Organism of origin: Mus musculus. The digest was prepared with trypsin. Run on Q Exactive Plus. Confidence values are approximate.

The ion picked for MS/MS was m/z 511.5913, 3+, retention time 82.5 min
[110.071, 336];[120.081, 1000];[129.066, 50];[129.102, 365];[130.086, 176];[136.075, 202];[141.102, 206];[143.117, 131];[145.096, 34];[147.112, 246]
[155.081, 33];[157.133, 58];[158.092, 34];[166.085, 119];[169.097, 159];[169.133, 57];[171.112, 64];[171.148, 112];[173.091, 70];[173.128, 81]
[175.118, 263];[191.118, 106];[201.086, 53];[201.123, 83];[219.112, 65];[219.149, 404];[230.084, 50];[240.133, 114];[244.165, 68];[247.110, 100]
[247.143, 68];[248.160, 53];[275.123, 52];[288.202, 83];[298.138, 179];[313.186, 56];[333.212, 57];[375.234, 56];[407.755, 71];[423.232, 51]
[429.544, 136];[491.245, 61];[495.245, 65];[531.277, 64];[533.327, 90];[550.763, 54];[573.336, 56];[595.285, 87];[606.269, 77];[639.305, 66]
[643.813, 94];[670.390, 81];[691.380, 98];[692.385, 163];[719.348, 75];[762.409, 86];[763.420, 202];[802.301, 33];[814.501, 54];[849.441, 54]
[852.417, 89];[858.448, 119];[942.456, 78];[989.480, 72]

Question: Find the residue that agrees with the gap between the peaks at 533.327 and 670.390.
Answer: gap=137.063; residue=histidine (H); residue mass=137.059

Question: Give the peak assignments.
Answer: imm(H) = 110.071 | imm(F) = 120.081 | y1-H2O = 129.102 | y1-NH3 = 130.086 | y1 = 147.112 | a2 = 219.149 | b2 = 247.143 | PAE internal = 298.138 | y3 = 333.212 | y12+++ = 429.544 | y9++ = 495.245 | y5 = 533.327 | y10-H2O++ = 550.763 | y11++ = 595.285 | y12++ = 643.813 | y6 = 670.390 | y8 = 858.448 | y9 = 989.480

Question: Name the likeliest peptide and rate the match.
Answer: {"FVPAEMGMHTVSVK": "firm, 99%"}